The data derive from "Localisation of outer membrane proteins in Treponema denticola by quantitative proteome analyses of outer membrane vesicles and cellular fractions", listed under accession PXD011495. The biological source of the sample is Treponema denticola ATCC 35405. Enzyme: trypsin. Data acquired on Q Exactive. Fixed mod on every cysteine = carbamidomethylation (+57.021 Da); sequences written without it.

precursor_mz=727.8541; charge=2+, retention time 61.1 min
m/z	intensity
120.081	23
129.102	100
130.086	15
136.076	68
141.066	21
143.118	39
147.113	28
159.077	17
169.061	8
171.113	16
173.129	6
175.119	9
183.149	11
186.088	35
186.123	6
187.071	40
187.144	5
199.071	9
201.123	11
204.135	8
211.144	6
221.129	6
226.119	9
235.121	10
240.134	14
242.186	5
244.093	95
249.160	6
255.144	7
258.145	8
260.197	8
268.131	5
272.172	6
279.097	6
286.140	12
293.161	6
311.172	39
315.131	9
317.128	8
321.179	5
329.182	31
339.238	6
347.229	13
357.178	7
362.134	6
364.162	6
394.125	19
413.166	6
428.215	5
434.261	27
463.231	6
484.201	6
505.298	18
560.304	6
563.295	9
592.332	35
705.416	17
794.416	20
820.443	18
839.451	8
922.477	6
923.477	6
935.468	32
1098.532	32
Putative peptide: ADGLYDDISASSIK (99%)
Formula: C62H99N15O25 | Precursor mass error: -0.0 ppm | Explained intensity: 66% | Protein match: Uncharacterized protein (TDE_0034, Q73RQ1) | Order not shown by the fragments: A1-D2
Fragment ions: 129.10 (y1-H2O+); 130.09 (y1-NH3+); 136.08 (Imm-Y); 143.12 (internal GL-CO); 147.11 (y1+); 159.08 (a2+); 169.06 (b2-H2O+); 171.11 (internal GL); 173.13 (internal IS-CO); 187.07 (b2+); 201.12 (internal IS); 242.19 (y2-H2O+); 244.09 (b3+); 260.20 (y2+); 279.10 (internal YD); 286.14 (internal DGL); 329.18 (a4+); 347.23 (y3+); 357.18 (b4+); 394.13 (internal YDD); 434.26 (y4+); 505.30 (y5+); 592.33 (y6+); 705.42 (y7+); 820.44 (y8+); 935.47 (y9+); 1098.53 (y10+)